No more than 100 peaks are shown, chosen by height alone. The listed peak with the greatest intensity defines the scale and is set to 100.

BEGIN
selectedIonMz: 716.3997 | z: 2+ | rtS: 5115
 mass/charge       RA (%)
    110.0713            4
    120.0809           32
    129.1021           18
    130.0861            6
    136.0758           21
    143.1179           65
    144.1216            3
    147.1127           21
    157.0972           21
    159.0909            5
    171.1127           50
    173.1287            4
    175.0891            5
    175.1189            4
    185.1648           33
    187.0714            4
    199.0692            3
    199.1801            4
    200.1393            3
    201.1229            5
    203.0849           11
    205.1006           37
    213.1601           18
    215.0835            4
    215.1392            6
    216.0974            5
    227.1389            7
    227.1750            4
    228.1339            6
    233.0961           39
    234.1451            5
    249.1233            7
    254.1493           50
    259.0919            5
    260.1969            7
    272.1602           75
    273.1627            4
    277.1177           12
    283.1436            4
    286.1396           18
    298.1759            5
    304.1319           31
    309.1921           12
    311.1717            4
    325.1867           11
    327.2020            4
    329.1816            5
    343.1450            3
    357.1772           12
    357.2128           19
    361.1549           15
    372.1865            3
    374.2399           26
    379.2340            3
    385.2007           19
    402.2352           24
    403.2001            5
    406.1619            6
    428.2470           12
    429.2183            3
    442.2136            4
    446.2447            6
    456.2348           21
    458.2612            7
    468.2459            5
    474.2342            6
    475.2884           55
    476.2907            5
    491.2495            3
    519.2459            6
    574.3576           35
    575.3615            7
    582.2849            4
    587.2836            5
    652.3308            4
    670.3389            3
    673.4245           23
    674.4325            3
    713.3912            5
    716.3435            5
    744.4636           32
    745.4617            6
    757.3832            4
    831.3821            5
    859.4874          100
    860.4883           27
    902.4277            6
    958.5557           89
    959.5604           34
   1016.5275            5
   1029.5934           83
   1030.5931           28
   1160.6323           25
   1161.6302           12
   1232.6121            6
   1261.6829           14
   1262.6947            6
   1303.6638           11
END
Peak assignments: 147.1127 is y1 +K; 260.1969 is y2 +L; 374.2399 is y3 +N; 475.2884 is y4 +T; 574.3576 is y5 +V; 673.4245 is y6 +V; 744.4636 is y7 +A; 859.4874 is y8 +D; 958.5557 is y9 +V; 1029.5934 is y10 +A; 1160.6323 is y11 +M; 1261.6829 is y12 +T; 171.1127 is b2 +GI; 272.1602 is b3 +T; 403.2001 is b4 +M; 474.2342 is b5 +A; 129.1021 is y1-H2O; 130.0861 is y1-NH3; 357.2128 is y3-NH3; 458.2612 is y4-NH3; 254.1493 is b3-H2O; 143.1179 is a2; 446.2447 is a5; 173.1287 is int VT-CO; 175.0891 is int MA-CO; 187.0714 is int DA; 200.1393 is int NL-CO; 201.1229 is int VT; 203.0849 is int MA; 205.1006 is int TM-CO; 215.0835 is int TM-H2O; 215.1392 is int IT; 216.0974 is int TN; 228.1339 is int NL; 233.0961 is int TM; 286.1396 is int AVD; 304.1319 is int TMA; 311.1717 is int TNL-H2O; 329.1816 is int TNL; 357.1772 is int AVDA; 428.2470 is int VTNL; 144.1216 is a2 isotope; 273.1627 is b3 isotope; 476.2907 is y4 isotope; 575.3615 is y5 isotope; 674.4325 is y6 isotope; 745.4617 is y7 isotope; 860.4883 is y8 isotope; 959.5604 is y9 isotope; 1030.5931 is y10 isotope; 1161.6302 is y11 isotope; 1262.6947 is y12 isotope
Shortlist:
  GITMAVDAVVTNLK	confident, 99%
Molecular formula: C62H110N16O20S
Error: +3.2 ppm
Backbone bonds with an ion: 12 of 13
Observed mass: 1430.785 Da
Order not shown by the fragments: G1-I2

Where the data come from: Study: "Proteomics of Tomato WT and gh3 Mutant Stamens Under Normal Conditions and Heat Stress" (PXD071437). Sample species: Solanum lycopersicum. Conditions of this sample: strain: Micro-Tom; material: stamens from 10 mm floral buds. Peptides were generated by digestion with trypsin. The instrument in this experiment was Q Exactive.